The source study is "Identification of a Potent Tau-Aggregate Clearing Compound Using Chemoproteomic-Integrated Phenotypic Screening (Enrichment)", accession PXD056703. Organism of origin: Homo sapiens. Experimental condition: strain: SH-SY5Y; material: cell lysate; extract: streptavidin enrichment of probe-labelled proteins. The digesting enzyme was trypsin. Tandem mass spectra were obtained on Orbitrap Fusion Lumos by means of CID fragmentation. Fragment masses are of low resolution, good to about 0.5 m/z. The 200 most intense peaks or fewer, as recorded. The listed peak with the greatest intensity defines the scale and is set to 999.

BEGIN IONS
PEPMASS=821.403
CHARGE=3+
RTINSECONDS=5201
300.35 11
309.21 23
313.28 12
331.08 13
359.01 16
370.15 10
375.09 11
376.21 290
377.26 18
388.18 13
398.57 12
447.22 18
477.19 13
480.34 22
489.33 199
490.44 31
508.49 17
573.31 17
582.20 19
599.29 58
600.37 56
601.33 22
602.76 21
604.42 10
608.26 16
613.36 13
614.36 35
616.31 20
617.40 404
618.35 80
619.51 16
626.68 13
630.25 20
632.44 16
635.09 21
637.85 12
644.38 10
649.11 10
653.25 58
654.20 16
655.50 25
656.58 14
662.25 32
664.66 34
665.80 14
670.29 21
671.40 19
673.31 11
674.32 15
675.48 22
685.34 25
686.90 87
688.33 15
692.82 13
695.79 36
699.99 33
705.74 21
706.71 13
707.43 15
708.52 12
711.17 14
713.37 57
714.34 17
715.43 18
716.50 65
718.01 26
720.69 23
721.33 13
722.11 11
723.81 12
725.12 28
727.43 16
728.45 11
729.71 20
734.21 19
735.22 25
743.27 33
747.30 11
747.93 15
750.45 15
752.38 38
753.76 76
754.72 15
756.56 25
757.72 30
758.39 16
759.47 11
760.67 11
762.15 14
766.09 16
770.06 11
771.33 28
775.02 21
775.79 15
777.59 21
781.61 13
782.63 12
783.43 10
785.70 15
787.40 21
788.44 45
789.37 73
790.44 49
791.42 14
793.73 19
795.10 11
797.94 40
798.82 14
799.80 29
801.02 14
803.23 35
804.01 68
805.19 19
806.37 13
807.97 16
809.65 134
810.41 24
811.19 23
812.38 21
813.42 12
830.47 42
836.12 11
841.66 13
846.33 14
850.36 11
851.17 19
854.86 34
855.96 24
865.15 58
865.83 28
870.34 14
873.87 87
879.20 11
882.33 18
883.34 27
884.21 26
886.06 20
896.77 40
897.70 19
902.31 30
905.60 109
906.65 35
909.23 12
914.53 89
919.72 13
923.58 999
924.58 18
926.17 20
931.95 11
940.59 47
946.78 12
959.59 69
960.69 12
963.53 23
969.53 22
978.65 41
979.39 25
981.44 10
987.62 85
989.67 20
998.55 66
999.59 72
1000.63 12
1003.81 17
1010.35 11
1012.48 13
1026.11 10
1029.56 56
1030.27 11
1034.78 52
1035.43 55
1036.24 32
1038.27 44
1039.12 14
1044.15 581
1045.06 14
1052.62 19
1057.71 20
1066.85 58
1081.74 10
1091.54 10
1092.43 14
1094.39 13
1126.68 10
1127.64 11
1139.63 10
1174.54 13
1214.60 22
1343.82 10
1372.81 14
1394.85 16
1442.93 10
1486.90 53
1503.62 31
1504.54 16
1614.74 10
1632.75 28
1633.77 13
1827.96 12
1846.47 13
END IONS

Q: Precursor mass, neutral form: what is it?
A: Neutral mass = 3 × (m/z − 1.00728) = 2461.187 Da.

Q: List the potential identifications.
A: DAGSGPPATEGSM[+15.9949]DTLENVQLK[+229.1629] (confidence 99%)

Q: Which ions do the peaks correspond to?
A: 376.21 = y1, 489.33 = y2, 617.40 = y3, 309.21 = y3++, 716.50 = y4, 830.47 = y5, 959.59 = y6, 854.86 = y13++, 905.60 = y14++, 653.25 = b8, 883.34 = b10, 695.79 = b15++, 1503.62 = b16, 752.38 = b16++, 1632.75 = b17, 873.87 = b18++, 923.58 = b19++, 987.62 = b20++, 1044.15 = b21++, 686.90 = b15-H2O++, 914.53 = b19-H2O++, 377.26 = y1 isotope, 490.44 = y2 isotope, 618.35 = y3 isotope, 654.20 = b8 isotope, 960.69 = y6 isotope, 1504.54 = b16 isotope, 1633.77 = b17 isotope

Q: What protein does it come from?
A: Testis-specific Y-encoded-like protein 5 (TSPYL5, Q86VY4), residues 190 to 211.

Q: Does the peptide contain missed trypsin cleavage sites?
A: Missed sites: 0.